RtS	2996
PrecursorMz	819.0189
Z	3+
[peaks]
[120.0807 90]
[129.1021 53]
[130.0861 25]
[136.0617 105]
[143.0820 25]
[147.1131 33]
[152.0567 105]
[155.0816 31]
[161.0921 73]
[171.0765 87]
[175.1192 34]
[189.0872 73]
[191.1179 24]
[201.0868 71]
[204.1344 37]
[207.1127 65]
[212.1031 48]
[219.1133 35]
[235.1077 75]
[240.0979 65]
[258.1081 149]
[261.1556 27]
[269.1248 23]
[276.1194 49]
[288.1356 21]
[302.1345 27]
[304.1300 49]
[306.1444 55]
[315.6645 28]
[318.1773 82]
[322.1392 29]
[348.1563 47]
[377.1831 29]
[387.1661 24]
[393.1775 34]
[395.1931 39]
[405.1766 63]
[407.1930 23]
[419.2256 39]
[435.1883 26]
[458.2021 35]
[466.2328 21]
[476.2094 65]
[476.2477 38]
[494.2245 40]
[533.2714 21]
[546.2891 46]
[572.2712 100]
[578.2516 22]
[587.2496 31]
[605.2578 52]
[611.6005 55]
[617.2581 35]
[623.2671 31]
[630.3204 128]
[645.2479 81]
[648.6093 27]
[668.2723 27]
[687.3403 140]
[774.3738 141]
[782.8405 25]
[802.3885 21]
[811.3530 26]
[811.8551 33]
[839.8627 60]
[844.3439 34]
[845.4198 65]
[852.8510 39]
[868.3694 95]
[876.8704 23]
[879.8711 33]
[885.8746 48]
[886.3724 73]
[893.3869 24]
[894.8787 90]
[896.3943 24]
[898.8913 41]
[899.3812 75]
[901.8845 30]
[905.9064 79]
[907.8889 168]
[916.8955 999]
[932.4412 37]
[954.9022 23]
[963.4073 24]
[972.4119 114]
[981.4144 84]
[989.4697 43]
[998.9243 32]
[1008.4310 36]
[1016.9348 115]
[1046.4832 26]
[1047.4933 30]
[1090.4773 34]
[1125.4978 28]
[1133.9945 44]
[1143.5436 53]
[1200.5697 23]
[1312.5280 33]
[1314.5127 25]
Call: none found
Neutral mass: 2454.035 Da

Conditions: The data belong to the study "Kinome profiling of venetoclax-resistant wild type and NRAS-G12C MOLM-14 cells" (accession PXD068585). Origin (species): Homo sapiens. The sample: strain: MOLM-14; material: cells; genotype: NRAS G12C; extract: multiplexed kinase inhibitor bead enrichment. Proteolysis: trypsin. How were the spectra acquired? On Q Exactive HF, using HCD.